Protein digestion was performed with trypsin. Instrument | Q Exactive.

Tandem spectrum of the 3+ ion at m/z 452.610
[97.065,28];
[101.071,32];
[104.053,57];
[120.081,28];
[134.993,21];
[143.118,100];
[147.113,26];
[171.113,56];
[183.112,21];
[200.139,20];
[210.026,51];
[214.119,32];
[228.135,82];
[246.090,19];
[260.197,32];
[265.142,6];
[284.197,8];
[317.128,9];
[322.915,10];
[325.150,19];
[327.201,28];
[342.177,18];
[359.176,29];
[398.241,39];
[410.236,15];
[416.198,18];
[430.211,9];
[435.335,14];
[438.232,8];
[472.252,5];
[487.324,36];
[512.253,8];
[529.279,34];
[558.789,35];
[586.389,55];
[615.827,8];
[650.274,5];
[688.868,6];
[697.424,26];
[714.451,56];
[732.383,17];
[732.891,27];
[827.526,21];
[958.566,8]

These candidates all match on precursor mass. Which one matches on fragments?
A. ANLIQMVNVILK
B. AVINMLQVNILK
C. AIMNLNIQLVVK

B - AVINMLQVNILK. b and y ions matched in the spectrum: 3 for A, 10 for B and 3 for C.

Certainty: firm
Peak labels: 147.113 = y1 +K; 260.197 = y2 +L; 487.324 = y4 +NI; 586.389 = y5 +V; 714.451 = y6 +Q; 958.566 = y8 +ML; 171.113 = b2 +AV; 284.197 = b3 +I; 398.241 = b4 +N; 529.279 = b5 +M; 697.424 = y6-NH3; 512.253 = b5-NH3; 143.118 = a2; 200.139 = int. IN-CO; 214.119 = int. VN; 228.135 = int. IN; 246.090 = int. NM; 327.201 = int. VIN; 342.177 = int. QVN; 359.176 = int. INM; 101.071 = Imm-Q; 104.053 = Imm-M